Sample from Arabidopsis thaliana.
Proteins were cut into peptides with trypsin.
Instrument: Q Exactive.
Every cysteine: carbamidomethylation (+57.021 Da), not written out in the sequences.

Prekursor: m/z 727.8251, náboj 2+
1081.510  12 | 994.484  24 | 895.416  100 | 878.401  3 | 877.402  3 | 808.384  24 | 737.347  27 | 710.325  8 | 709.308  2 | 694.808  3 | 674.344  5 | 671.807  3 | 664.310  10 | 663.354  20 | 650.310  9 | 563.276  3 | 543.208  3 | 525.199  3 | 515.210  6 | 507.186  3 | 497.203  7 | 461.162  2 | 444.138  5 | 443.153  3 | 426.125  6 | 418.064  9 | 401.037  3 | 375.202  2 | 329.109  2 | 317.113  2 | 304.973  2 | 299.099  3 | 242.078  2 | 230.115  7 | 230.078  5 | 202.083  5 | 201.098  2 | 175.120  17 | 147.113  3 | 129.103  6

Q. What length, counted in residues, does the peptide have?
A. It contains 15 residues.

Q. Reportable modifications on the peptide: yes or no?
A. Negative.

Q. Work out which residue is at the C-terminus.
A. It is arginine (R).

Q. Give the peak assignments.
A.
175.120: y1 +R
375.202: y3 +AE
563.276: y5 +ST
650.310: y6 +S
737.347: y7 +S
808.384: y8 +A
895.416: y9 +S
994.484: y10 +V
1081.510: y11 +S
461.162: b5
877.402: y9-H2O
878.401: y9-NH3
242.078: b3-H2O
443.153: b5-H2O
444.138: b5-NH3
543.208: b6-NH3
202.083: int. NS
230.078: int. DN
299.099: int. SDN-H2O
317.113: int. SDN

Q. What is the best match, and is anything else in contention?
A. GSDNSVSASSSTAER, very strong, 99%

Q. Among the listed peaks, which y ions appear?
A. y1, y3, y5, y6, y7, y8, y9, y10 and y11.

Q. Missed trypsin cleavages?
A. No site was missed.

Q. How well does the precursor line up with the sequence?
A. A theoretical m/z of 727.8213 puts the error at +5.2 ppm.